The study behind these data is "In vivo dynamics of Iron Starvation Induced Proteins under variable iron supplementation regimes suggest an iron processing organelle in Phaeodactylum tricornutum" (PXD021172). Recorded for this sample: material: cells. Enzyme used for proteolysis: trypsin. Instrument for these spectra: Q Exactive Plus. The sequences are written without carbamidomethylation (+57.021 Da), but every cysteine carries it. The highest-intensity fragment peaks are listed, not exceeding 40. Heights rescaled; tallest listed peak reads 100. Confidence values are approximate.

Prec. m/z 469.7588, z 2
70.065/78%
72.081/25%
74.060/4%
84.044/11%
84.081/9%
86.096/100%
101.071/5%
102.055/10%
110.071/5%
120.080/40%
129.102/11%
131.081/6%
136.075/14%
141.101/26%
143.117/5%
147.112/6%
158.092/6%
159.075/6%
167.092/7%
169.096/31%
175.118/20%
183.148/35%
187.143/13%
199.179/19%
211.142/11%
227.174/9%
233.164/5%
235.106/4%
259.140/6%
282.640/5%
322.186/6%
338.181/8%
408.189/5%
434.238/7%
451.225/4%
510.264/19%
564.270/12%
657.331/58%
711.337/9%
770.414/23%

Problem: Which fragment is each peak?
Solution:
70.07,P immonium
74.06,T immonium
86.10,L/I immonium
120.08,F immonium
141.10,a2
158.09,y1-NH3
169.10,b2
175.12,y1
183.15,internal-PI-CO
211.14,internal-PI
235.11,internal-FS
259.14,y2-NH3
434.24,y7++
510.26,y4
657.33,y5
770.41,y6

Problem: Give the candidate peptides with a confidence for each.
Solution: APIFSFTR (99%)

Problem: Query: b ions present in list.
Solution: b2.

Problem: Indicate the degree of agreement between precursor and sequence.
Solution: Referenced to the computed m/z of 469.7584, the error is +1.0 ppm.

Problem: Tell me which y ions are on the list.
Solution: y1, y4, y5, y6 and y7.